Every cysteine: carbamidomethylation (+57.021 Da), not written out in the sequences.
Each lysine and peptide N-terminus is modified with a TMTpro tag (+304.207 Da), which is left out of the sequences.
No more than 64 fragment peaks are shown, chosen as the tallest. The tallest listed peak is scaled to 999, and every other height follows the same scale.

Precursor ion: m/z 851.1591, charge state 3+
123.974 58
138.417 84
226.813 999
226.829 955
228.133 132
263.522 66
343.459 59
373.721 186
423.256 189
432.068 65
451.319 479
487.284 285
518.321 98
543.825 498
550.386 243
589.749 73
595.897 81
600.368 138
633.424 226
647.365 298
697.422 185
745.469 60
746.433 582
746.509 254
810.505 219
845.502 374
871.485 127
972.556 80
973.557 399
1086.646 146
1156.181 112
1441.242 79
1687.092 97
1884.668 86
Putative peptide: NVEVVQIIAEENVLM[+15.9949]VK (prob. 99%)
Calculated mass: 2550.4588 Da | Cleavages seen: 10 of 16 | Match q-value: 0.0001 | Taxon: Bdellovibrio bacteriovorus | Precursor neutral mass: 2550.455 Da | Order taken from the database: N1-V2, I8-V13
Explained peaks:
| m/z | ion |
|---|---|
| 451.319 | y(1) |
| 518.321 | b(2) |
| 550.386 | y(2) |
| 633.424 | y(3)-CH4SO |
| 647.365 | b(3) |
| 697.422 | y(3) |
| 746.433 | b(4) |
| 746.509 | y(4)-CH4SO |
| 810.505 | y(4) |
| 845.502 | b(5) |
| 973.557 | b(6) |
| 1086.646 | b(7) |

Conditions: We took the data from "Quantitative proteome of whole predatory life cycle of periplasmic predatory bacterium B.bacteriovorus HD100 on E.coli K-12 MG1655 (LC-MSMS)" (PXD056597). Species of origin: Bdellovibrio bacteriovorus HD100. Digestion of the proteins employed trypsin. Recorded on Orbitrap Fusion Lumos.